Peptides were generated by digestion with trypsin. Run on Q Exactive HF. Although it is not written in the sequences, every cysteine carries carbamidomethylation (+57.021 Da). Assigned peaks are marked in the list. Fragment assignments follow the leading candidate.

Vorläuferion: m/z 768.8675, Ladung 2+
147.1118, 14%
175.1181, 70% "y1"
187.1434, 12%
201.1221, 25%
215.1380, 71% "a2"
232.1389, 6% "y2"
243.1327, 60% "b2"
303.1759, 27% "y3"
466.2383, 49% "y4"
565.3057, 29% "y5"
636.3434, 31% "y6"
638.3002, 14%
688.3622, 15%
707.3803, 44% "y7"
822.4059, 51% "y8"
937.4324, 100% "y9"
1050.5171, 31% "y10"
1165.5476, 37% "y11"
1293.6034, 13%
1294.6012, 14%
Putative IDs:
- IEEDLDDAAVYAGR, 0.90
Molecular formula: C65H101N17O26
Calculated monoisotopic mass: 1535.7104 Da
Mass error: +6.6 ppm
Matched intensity: 85%
Bond coverage: 12 of 13
Observed mass: 1535.720 Da
Order not shown by the fragments: I1-E2